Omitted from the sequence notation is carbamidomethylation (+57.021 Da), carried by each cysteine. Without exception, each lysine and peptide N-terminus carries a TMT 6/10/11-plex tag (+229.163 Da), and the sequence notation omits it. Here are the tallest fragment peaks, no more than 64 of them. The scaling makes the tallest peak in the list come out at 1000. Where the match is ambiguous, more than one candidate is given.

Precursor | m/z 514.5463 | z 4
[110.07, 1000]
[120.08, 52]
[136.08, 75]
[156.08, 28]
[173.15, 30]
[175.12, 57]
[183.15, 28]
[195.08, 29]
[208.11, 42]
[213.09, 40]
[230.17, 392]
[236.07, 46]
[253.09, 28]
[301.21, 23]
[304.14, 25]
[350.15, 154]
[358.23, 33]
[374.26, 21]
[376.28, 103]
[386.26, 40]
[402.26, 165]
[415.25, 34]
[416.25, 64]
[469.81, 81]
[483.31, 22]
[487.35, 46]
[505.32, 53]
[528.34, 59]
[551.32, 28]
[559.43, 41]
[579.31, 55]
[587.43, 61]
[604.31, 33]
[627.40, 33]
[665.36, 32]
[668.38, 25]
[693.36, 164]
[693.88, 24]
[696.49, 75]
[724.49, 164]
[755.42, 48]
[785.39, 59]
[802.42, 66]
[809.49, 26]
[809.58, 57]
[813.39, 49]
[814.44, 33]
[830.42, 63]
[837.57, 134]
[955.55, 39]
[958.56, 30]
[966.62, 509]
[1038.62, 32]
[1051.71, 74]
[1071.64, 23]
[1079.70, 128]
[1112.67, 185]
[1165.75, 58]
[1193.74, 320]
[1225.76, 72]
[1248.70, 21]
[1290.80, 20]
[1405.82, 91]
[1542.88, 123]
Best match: WYNHIKSYEK [almost certain]
Modifications: only the fixed ones | Elemental formula: C89[13C]12H150N19[15N]3O23 | Calculated mass: 2054.1558 Da | Mass error: +0.2 ppm | Explained intensity: 43% | Backbone bonds with an ion: 9 of 9 | Measured neutral mass: 2054.156 Da | Residues the ladder does not order: none
Fragment assignments:
110.07,imm. H
230.17,whole tag
1112.67,y5
693.36,b3
376.28,y1
136.08,imm. Y
1225.76,y6
802.42,a4
416.25,b1
830.42,b4
579.31,b2
505.32,y2
813.39,b4-NH3
755.42,y4
665.36,a3
551.32,a2
668.38,y3

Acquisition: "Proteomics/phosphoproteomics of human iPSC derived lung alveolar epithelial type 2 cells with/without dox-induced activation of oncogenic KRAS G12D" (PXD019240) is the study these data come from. Origin (species): Homo sapiens. The sample: strain: iPSC line with NKX2-1 GFP and SFTPC tdTomato reporters; material: iPSC-derived alveolar epithelial type 2 cells; genotype: doxycycline-inducible KRAS G12D in AAVS1; extract: whole proteome; tmt mix: doxycycline vs vehicle. Proteolysis: trypsin. Instrument used: Q Exactive HF-X. Peaks come from MaxQuant's processed lists, in which most multiply charged fragments are given as 1+.